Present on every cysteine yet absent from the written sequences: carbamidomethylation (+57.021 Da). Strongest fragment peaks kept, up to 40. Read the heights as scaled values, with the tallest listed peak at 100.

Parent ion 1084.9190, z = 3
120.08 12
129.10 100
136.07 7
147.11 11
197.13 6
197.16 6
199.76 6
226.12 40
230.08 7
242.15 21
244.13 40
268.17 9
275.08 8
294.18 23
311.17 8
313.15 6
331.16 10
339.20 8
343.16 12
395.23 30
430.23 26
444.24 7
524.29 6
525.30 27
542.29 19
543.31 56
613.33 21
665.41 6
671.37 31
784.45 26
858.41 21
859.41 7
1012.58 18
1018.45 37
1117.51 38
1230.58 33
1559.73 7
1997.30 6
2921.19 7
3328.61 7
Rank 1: VSDKIQLIDNLLDKVNTLIVCGGMAFTFK, probability 90%
Mods: only the fixed ones; Molecular formula: C146H242N36O43S2; Precursor mass error: +1.7 ppm; Share of listed intensity explained: 79%; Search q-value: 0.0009; Protein match: Phosphoglycerate kinase (pgk-1, P38667); Location: 217-245; Taxon: Neurospora crassa
Marked peaks: 147.11 -> y1 | 294.18 -> y2 | 395.23 -> y3 | 542.29 -> y4 | 613.33 -> y5 | 858.41 -> y8 | 1018.45 -> y9 | 1117.51 -> y10 | 430.23 -> b4 | 543.31 -> b5 | 671.37 -> b6 | 784.45 -> b7 | 1012.58 -> b9 | 129.10 -> y1-H2O | 524.29 -> y4-H2O | 525.30 -> b5-H2O | 230.08 -> int DN | 242.15 -> int IQ | 244.13 -> int DK | 275.08 -> int CGG | 313.15 -> int SDK-H2O | 331.16 -> int SDK | 343.16 -> int IDN | 444.24 -> int SDKI | 120.08 -> imm(F)

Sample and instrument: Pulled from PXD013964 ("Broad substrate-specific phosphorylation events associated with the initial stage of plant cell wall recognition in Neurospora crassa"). Species of origin: Neurospora crassa. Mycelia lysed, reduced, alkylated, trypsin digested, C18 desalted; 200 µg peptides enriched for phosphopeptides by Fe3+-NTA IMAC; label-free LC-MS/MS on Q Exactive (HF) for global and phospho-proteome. The peptides result from digestion with trypsin.